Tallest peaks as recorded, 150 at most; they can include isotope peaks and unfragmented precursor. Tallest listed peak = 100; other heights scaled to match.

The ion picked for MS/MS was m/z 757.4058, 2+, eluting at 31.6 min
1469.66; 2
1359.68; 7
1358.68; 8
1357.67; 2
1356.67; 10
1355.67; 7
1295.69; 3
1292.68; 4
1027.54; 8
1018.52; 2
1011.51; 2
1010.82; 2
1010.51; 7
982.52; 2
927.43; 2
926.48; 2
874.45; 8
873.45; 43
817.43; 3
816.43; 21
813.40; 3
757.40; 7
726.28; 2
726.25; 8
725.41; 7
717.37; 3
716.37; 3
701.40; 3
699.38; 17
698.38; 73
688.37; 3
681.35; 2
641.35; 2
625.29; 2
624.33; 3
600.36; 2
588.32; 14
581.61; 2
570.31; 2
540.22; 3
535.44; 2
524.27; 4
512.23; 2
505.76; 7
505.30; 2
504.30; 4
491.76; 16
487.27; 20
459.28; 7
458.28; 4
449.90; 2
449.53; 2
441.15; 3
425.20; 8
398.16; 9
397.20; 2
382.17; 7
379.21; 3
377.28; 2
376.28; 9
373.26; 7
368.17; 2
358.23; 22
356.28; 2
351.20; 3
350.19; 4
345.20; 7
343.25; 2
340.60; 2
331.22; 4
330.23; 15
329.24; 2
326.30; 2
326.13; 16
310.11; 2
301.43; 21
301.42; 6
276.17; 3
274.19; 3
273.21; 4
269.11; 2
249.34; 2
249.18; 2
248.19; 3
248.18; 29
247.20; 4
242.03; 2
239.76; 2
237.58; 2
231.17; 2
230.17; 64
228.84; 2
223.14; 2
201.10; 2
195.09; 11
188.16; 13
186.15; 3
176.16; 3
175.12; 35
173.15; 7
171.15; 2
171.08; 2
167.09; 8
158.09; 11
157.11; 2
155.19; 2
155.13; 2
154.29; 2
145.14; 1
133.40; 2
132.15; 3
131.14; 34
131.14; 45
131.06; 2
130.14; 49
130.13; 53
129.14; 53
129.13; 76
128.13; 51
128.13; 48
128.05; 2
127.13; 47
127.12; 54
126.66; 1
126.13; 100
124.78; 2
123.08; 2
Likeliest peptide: [TMT6plex]-QETLDGHMVVR [very strong]
Modified residues: a TMT 6/10/11-plex tag on the N-terminus | Calculated monoisotopic mass: 1512.7922 Da | Error: +3.2 ppm | Explained intensity: 78% | Bonds covered: 10 of 10 | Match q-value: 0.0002 | Source protein: Neural cell adhesion molecule 1 (Ncam1, A0A0A6YY91) | Position in protein: 321-331 | Organism: Mus musculus | Neutral mass: 1512.797 Da | Stretches of unproven order: none
Peak identities: {"126.13": "tag reporter", "129.13": "tag reporter", "698.38": "y6", "230.17": "tag ion", "127.12": "tag reporter", "130.13": "tag reporter", "129.14": "tag reporter", "128.13": "tag reporter", "130.14": "tag reporter", "128.13": "tag reporter", "127.13": "tag reporter", "131.14": "tag reporter", "873.45": "b6", "175.12": "y1", "131.14": "tag reporter", "358.23": "b1", "816.43": "b5", "487.27": "b2", "699.38": "y6 iso1", "326.13": "internal GHM", "330.23": "a1", "588.32": "b3", "158.09": "y1-NH3", "195.09": "internal GH", "1027.54": "y9", "425.20": "internal GHMV", "874.45": "b6 iso1", "167.09": "internal GH-CO", "459.28": "a2", "1010.51": "b7", "757.40": "prec++", "373.26": "y3", "505.76": "b7++", "504.30": "y4", "817.43": "b5 iso1", "441.15": "internal DGHM", "701.40": "b4", "132.15": "tag reporter iso1", "624.33": "y5-NH3", "274.19": "y2", "813.40": "y7", "641.35": "y5", "310.11": "internal DGH", "231.17": "tag ion iso1", "157.11": "y1-H2O", "982.52": "a7", "269.11": "internal HM", "1011.51": "b7 iso1", "926.48": "y8", "505.30": "y4 iso1", "681.35": "y6-NH3", "570.31": "b3-H2O", "368.17": "internal HMV"}

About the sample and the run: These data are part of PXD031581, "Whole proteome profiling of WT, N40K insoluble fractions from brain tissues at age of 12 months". organism=Mus musculus. Sample details: run type: fraction series; material: hippocampus; time: 12 months of age; extract: RIPA-insoluble fraction (8 M urea, 2% SDS); tmt mix: wild type and N40K transgenic; fraction: 28. The peptides come from proteins digested with trypsin. The instrument was Q Exactive HF, and the fragmentation method was HCD.